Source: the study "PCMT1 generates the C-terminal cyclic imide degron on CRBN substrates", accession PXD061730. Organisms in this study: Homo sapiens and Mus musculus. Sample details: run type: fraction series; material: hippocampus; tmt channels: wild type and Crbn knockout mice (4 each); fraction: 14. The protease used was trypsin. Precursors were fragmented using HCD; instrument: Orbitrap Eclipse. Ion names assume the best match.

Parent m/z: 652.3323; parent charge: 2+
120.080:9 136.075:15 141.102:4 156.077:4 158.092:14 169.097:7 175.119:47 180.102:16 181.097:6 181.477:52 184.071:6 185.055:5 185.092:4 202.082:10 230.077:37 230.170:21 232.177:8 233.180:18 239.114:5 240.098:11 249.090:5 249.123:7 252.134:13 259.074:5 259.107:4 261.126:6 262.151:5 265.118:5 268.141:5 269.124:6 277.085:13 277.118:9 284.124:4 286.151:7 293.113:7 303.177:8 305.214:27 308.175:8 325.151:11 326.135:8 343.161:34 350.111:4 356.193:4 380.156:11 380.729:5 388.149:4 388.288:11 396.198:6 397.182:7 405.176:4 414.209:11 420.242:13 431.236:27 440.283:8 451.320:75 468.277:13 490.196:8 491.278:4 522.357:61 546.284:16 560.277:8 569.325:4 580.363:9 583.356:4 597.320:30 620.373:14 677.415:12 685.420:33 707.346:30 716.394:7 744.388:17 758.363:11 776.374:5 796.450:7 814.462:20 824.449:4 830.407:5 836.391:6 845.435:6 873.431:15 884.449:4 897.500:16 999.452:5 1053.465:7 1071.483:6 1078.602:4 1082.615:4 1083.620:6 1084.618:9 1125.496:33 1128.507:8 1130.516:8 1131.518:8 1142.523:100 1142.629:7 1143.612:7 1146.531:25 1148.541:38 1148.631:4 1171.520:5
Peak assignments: immonium F (120.080); immonium Y (136.075); y1-NH3 (158.092); y1 (175.119); y2-NH3 (286.151); y2 (303.177); whole tag (305.214); int(FEQ) (405.176); y3-NH3 (414.209); y3 (431.236); a1 (440.283); b1 (468.277); y4 (560.277); a2 (569.325); b2 (597.320); y5 (707.346); a3 (716.394); b3 (744.388); y6 (836.391); a4 (845.435); b4 (873.431)
Sequences that fit:
  (+304.21)-YEFEQQR, probability 0.99
PTMs: a TMTpro tag on the N-terminus; Chemical formula: C52[13C]7H87N13[15N]2O18; Monoisotopic mass: 1302.6529 Da; Backbone bonds with an ion: 6 of 6; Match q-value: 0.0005; Neutral mass: 1302.650 Da